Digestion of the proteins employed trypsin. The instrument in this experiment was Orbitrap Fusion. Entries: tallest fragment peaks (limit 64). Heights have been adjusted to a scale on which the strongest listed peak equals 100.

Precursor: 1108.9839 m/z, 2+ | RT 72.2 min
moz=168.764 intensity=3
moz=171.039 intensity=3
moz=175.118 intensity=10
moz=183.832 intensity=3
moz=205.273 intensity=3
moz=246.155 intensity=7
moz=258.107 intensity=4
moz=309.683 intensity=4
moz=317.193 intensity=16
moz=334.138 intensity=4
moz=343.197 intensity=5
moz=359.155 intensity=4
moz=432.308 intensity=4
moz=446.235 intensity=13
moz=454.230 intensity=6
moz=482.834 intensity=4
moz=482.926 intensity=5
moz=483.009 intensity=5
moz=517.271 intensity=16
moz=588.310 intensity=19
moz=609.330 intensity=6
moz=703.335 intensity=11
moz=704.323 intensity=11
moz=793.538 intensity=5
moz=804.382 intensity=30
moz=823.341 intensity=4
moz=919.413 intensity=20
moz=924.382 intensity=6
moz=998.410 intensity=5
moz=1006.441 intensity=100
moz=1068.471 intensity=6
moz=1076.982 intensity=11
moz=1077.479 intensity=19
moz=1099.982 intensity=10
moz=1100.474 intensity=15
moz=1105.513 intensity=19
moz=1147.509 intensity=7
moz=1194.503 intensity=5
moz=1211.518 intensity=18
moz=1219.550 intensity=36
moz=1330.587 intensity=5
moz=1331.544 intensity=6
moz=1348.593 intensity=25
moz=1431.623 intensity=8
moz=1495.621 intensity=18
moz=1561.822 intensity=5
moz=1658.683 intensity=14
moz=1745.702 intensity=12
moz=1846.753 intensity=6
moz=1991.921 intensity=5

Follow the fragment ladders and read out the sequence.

The precursor at m/z 1108.9839 with charge 2+ has a neutral mass of 2215.953 Da.

y series, reading in from the C-terminus, initial value water plus a proton (19.018):
y1 175.118: +156.100 = R
y2 246.155: +71.037 = A
y3 317.193: +71.038 = A
y4 446.235: +129.042 = E
y5 517.271: +71.036 = A
y6 588.310: +71.039 = A
y7 703.335: +115.025 = D
y8 804.382: +101.047 = T
y9 919.413: +115.031 = D
y10 1006.441: +87.028 = S
y11 1105.513: +99.072 = V
y12 1219.550: +114.037 = N
y13 1348.593: +129.043 = E
y14 1495.621: +147.028 = M(+15.99)
y15 1658.683: +163.062 = Y
y16 1745.702: +87.019 = S
y17 1846.753: +101.051 = T
Beyond the last y ion, up to the whole peptide (MH+): 370.21 = a gap, left open

With a proton (1.007) as the starting point, the b ladder from the N-terminus reads:
b? 998.410: +997.403 = a gap, left open
b? 1211.518: +213.108 = tentatively G + R, or N + V, order unknown

Result: <gap 370.21>TSYM[+15.9949]ENVSDTDAAEAAR, incomplete where a mass is shown.

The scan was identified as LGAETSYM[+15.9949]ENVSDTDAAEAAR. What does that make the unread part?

370.21 = LGAE (calculated 370.185)
Calculated mass 2215.954 Da; observed 2215.953 Da.

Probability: 99%
Interpreted peaks:
1006.441  y10
1219.550  y12
804.382  y8
1348.593  y13
919.413  y9
1077.479  prec-CH4SO²⁺ M+1
1105.513  y11
588.310  y6
1495.621  y14
1211.518  b11
317.193  y3
517.271  y5
1100.474  prec-NH3²⁺
1658.683  y15
446.235  y4
1745.702  y16
703.335  y7
1076.982  prec-CH4SO²⁺
704.323  b7-H2O
175.118  y1
1099.982  prec-H2O²⁺
1431.623  y14-CH4SO
246.155  y2
454.230  b5-H2O
1846.753  y17
998.410  b9
1330.587  y13-H2O
1194.503  b11-NH3
258.107  internal-GAE
359.155  internal-GAET